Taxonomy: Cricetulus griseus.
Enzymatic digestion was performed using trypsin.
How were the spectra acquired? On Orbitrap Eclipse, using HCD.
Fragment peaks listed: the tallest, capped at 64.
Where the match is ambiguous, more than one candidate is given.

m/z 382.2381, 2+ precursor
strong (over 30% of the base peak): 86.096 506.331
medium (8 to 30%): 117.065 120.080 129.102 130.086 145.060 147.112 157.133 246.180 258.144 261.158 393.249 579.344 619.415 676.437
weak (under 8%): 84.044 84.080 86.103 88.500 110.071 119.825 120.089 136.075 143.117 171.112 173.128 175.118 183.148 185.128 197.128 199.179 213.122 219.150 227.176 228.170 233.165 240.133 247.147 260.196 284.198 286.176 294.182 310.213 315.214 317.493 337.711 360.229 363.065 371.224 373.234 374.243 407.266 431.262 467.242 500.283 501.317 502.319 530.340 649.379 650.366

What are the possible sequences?
- SGLLFVK (0.99)

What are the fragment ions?
84.080 → imm. K-NH3
86.096 → imm. L/I
117.065 → a2+
120.080 → imm. F
129.102 → y1-H2O+
130.086 → y1-NH3+
143.117 → int(GL-CO)
145.060 → b2+
147.112 → y1+
171.112 → int(GL)
199.179 → int(LL-CO)
227.176 → int(LL)
228.170 → y2-H2O+
233.165 → int(LF-CO)
240.133 → b3-H2O+
246.180 → y2+
258.144 → b3+
261.158 → int(LF)
284.198 → int(GLL)
310.213 → y5++
360.229 → int(LFV)
371.224 → b4+
373.234 → p-H2O++
374.243 → int(LLF)
393.249 → y3+
431.262 → int(GLLF)
500.283 → b5-H2O+
506.331 → y4+
619.415 → y5+
676.437 → y6+

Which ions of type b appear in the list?
b2, b3 and b4.

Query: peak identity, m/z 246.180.
The annotation at m/z 246.180 is y2+, which stands for the last 2 residues (VK), charge 1+.

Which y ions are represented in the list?
y1, y2, y3, y4, y5 and y6.